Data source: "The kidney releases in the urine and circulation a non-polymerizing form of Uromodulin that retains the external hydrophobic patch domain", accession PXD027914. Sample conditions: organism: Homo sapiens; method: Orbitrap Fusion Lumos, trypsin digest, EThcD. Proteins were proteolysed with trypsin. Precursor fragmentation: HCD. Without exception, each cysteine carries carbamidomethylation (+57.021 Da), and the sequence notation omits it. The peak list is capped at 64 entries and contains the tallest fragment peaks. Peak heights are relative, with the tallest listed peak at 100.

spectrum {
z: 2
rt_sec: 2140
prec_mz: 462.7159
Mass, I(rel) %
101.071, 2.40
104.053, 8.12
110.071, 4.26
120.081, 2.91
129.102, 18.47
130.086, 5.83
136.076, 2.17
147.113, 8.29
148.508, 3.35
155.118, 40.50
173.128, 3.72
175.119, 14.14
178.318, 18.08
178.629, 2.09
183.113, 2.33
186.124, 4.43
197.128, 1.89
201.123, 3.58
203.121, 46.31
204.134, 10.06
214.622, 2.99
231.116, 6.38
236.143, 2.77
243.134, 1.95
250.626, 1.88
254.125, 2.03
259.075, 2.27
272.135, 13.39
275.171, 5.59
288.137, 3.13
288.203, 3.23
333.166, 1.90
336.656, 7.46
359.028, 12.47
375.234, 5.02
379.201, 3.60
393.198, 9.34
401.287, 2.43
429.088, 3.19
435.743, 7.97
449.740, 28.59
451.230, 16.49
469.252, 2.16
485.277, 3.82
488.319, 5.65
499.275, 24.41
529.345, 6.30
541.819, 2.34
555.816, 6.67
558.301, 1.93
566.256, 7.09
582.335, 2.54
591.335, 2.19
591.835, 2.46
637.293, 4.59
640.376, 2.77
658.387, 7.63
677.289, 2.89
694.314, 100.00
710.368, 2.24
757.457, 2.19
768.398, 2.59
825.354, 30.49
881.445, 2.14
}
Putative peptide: VMGADFER (confident)
PTMs: none
Elemental formula: C39H61N11O13S
Theoretical neutral mass: 923.4171 Da
Intensity explained: 42%
Cleavages seen: 6 of 7
Measured neutral mass: 923.417 Da
Order taken from the database: F6-E7
Interpreted peaks: Imm-M = 104.053 | Imm-F = 120.081 | y1 = 175.119 | a2 = 203.121 | b2 = 231.116 | b3 = 288.137 | y3 = 451.230 | y4 = 566.256 | y5 = 637.293 | y6-NH3 = 677.289 | y6 = 694.314 | y7 = 825.354
Likely also present: GGKEQQVEQILR, 3+, precursor 462.26. Ions: y2 = 288.203 | y3 = 401.287 | y4 = 529.345 | y5 = 658.387 | y6 = 757.457